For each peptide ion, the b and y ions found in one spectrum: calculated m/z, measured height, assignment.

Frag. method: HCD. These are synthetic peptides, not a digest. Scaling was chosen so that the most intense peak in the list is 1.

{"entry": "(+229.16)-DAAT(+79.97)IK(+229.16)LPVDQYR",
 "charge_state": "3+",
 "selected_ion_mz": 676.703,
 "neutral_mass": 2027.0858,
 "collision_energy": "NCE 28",
 "mz_values": [175.12,338.18,345.20,416.23,466.24,487.27,569.82,581.27,624.37,626.36,680.91,724.42,777.39,781.93,842.46,845.96,890.47,927.49],
 "intensity_values": [0.140,0.020,0.130,0.040,0.560,0.050,0.230,0.020,0.250,0.400,1.000,0.060,0.220,0.290,0.060,0.040,0.120,0.030],
 "annotation": ["y1","y2","b1","b2","y3","b3","b6^2","y4","y8^2","b7^2","y9^2","b9^2","y6","b10^2","y12^2","b11^2","y7","b12^2"]}

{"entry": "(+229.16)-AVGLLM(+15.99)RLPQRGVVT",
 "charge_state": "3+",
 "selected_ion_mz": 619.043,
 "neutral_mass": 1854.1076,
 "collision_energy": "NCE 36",
 "mz_values": [120.07,219.13,301.21,378.72,400.28,457.30,493.80,513.31,531.32,550.35,570.38,662.90,683.47,728.43,756.44,819.00,869.52],
 "intensity_values": [0.182,0.182,0.273,0.091,0.182,0.273,0.182,0.182,0.182,0.182,1.000,0.091,0.455,0.091,0.727,0.818,0.364],
 "annotation": ["y1","y2","b1","y7^2","b2","b3","b7^2","y9^2","y5","b8^2","b4","b10^2","b5","y13^2","y7","b13^2","y8"]}

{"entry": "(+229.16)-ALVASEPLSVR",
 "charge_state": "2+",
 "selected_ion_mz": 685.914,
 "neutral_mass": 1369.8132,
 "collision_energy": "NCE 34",
 "mz_values": [175.12,274.19,301.21,361.22,414.29,513.36,571.36,584.40,671.43,700.40,787.43,800.47,858.47,897.52,957.54,1010.61,1070.62,1097.64,1196.71],
 "intensity_values": [0.420,0.050,0.590,0.050,0.610,0.520,1.000,0.290,0.280,0.050,0.190,0.920,0.440,0.030,0.330,0.090,0.340,0.070,0.050],
 "annotation": ["y1","y2","b1","y3","b2","b3","y5","b4","b5","y6","y7","b6","y8","b7","y9","b8","y10","b9","b10"]}

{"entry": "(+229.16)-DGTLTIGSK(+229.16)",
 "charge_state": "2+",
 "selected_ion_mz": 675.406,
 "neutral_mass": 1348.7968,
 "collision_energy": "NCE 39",
 "mz_values": [317.21,345.20,376.28,402.22,463.31,503.27,520.33,616.35,633.41,717.40,734.46,830.48,847.55,887.50,948.59,974.54,1005.61],
 "intensity_values": [0.020,0.600,0.410,0.230,0.240,0.590,1.000,0.490,0.420,0.650,0.460,0.280,0.210,0.170,0.060,0.110,0.270],
 "annotation": ["y4^2","b1","y1","b2","y2","b3","y3","b4","y4","b5","y5","b6","y6","b7","y7","b8","y8"]}

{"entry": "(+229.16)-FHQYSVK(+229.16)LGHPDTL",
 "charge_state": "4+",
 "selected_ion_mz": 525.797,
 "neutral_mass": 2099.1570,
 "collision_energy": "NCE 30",
 "mz_values": [132.10,233.15,257.65,321.68,348.18,377.24,403.21,445.23,446.73,450.26,487.96,506.97,514.30,529.63,552.65,555.33,604.86,623.35,642.36,648.38,674.89,729.91,731.43,752.39,759.95,793.94],
 "intensity_values": [0.070,0.270,0.170,0.780,0.060,0.150,0.180,0.640,0.160,0.150,0.170,0.370,1.000,0.060,0.900,0.100,0.120,0.330,0.190,0.600,0.090,0.440,0.130,0.090,0.610,0.090],
 "annotation": ["y1","y2","b2^2","b3^2","y3","b1","b4^2","y4","b5^2","b7^3","b8^3","b9^3","b2","y12^3","b10^3","y8^2","y9^2","b12^3","b3","y10^2","b7^2","y11^2","b8^2","y7","b9^2","y12^2"]}

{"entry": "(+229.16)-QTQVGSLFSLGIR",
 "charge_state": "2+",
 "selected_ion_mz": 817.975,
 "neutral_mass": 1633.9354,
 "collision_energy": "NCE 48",
 "mz_values": [175.12,288.20,345.22,358.23,458.31,459.28,545.34,587.34,686.40,692.41,743.42,805.49,830.46,892.53,943.54,949.55,1048.61,1090.61,1176.67,1177.64,1277.72],
 "intensity_values": [0.970,0.070,0.150,1.000,0.130,0.390,0.070,0.580,0.150,0.050,0.190,0.030,0.260,0.020,0.070,0.060,0.040,0.020,0.010,0.010,0.020],
 "annotation": ["y1","y2","y3","b1","y4","b2","y5","b3","b4","y6","b5","y7","b6","y8","b7","y9","y10","b8","y11","b9","y12"]}

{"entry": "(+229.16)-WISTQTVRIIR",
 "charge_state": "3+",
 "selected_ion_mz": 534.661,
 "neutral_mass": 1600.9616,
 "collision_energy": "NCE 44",
 "mz_values": [175.12,279.20,288.20,328.73,379.26,401.29,416.25,443.29,493.81,529.33,537.32,557.39,593.87,601.35,616.37,656.46,657.89,714.43,717.41,757.50,845.47,885.56,946.52,986.61,1045.59,1073.64,1186.73],
 "intensity_values": [1.000,0.020,0.150,0.050,0.020,0.270,0.760,0.030,0.050,0.550,0.140,0.020,0.240,0.240,0.380,0.020,0.050,0.060,0.130,0.030,0.070,0.020,0.040,0.020,0.020,0.060,0.020],
 "annotation": ["y1","y4^2","y2","y5^2","y6^2","y3","b1","y7^2","y8^2","b2","y9^2","y4","y10^2","b8^2","b3","y5","b9^2","b10^2","b4","y6","b5","y7","b6","y8","b7","y9","y10"]}

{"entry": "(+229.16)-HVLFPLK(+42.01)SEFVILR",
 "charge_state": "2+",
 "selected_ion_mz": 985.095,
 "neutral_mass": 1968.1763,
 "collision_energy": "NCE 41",
 "mz_values": [175.12,288.20,367.23,401.29,466.30,500.36,579.38,647.42,726.45,776.47,863.50,936.59,1033.60,1146.69,1243.74,1390.81,1503.89,1602.96],
 "intensity_values": [0.260,0.050,1.000,0.040,0.540,0.030,0.280,0.100,0.160,0.020,0.030,0.030,0.020,0.010,0.100,0.030,0.030,0.020],
 "annotation": ["y1","y2","b1","y3","b2","y4","b3","y5","b4","y6","y7","b6","y8","y9","y10","y11","y12","y13"]}

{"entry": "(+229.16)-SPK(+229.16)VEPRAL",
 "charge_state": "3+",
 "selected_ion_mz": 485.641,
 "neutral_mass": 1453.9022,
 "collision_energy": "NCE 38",
 "mz_values": [132.10,203.14,317.20,386.26,435.79,456.29,500.32,548.84,569.86,585.34,684.40],
 "intensity_values": [0.050,0.040,0.140,0.120,0.170,0.710,1.000,0.030,0.220,0.020,0.030],
 "annotation": ["y1","y2","b1","b3^2","b4^2","y4","b5^2","b6^2","y8^2","y5","y6"]}

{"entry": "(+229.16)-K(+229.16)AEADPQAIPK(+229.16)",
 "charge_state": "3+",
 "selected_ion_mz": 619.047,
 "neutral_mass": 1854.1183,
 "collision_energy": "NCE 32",
 "mz_values": [237.17,376.28,394.26,429.78,441.78,473.33,487.29,535.82,587.43,599.34,599.85,634.86,635.36,657.45,658.47,691.91,785.51,858.54,882.56,973.57,1269.72,1382.80],
 "intensity_values": [0.040,0.040,0.040,0.020,0.040,0.560,1.000,0.030,0.020,0.020,0.220,0.030,0.340,0.060,0.020,0.130,0.010,0.010,0.210,0.100,0.010,0.010],
 "annotation": ["y2^2","y1","b3^2","b4^2","y6^2","y2","b5^2","b6^2","b1","y9^2","b7^2","y10^2","b8^2","y4","b2","b9^2","y5","b4","y6","b5","b8","b9"]}

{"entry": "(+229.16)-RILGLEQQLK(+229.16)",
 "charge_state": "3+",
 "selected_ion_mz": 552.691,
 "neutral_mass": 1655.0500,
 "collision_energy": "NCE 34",
 "mz_values": [193.64,245.18,250.18,306.72,309.21,335.23,373.24,376.28,386.27,391.78,456.30,489.36,499.36,520.33,584.36,612.44,617.42,640.90,669.46,745.48,782.54,874.52,911.59,1039.65,1044.63,1167.70],
 "intensity_values": [0.060,0.030,0.020,0.060,0.020,0.090,0.040,1.000,0.050,0.130,0.870,0.850,0.020,0.700,0.730,0.030,0.370,0.130,0.030,0.160,0.050,0.040,0.120,0.050,0.010,0.030],
 "annotation": ["b1^2","y2^2","b2^2","b3^2","y3^2","b4^2","y4^2","y1","b1","b5^2","b6^2","y2","b2","b7^2","b8^2","b3","y3","b9^2","b4","y4","b5","y5","b6","b7","y7","b8"]}

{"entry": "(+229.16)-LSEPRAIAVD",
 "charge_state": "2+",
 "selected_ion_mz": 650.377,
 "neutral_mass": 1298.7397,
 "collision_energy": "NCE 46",
 "mz_values": [233.11,304.15,343.25,406.75,430.29,442.26,498.81,534.32,559.33,644.37,656.38,741.43,812.48,883.52,957.50],
 "intensity_values": [0.090,0.020,0.410,0.270,0.420,0.070,0.090,0.080,1.000,0.050,0.070,0.430,0.030,0.030,0.050],
 "annotation": ["y2","y3","b1","b5^2","b2","b6^2","b7^2","b8^2","b3","y6","b4","y7","b5","b6","y9"]}

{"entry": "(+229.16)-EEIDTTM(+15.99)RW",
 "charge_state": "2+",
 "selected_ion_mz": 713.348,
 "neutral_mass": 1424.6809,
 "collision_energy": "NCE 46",
 "mz_values": [205.10,359.21,361.20,488.26,601.34,716.37,817.41,918.46],
 "intensity_values": [0.090,0.440,0.110,0.910,0.300,1.000,0.250,0.070],
 "annotation": ["y1","b1","y2","b2","b3","b4","b5","b6"]}